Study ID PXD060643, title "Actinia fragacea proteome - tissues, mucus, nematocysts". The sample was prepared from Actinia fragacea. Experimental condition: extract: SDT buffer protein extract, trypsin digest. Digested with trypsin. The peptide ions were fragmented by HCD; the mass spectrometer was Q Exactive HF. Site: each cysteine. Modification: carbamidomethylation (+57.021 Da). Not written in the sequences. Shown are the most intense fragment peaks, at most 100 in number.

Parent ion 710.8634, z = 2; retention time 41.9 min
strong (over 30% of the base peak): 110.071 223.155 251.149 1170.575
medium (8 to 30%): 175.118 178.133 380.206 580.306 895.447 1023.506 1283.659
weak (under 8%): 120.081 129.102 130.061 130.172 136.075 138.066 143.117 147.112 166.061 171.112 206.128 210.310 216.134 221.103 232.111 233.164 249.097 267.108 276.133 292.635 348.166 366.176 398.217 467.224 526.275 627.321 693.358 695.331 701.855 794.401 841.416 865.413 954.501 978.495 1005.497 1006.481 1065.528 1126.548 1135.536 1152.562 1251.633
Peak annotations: y1 = 175.118; y3 = 467.224; y4 = 580.306; y5 = 695.331; y5++ = 348.166; y6 = 794.401; y7 = 895.447; y8 = 1023.506; y9 = 1170.575; y10 = 1283.659; b2 = 251.149; b3 = 398.217; b4 = 526.275; b5 = 627.321; b7 = 841.416; b8 = 954.501; y8-H2O = 1005.497; y8-NH3 = 1006.481; y9-H2O = 1152.562; b3-H2O = 380.206; a2 = 223.155; parent-H2O++ = 701.855; internal FQ = 276.133; imm. H = 110.071; imm. F = 120.081; imm. Y = 136.075
Proposed peptide: HIFQTVDLYER, probability 99%
Modified residues: none
Molecular formula: C65H97N17O19
Monoisotopic mass: 1419.7147 Da
Mass error: -1.7 ppm
Explained intensity: 85%
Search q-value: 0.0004
Protein match: Myophilin-like isoform X1 (LOC116302598, A0A6P8IMJ4)
Neutral mass: 1419.712 Da
Specificity: one end was not made by the enzyme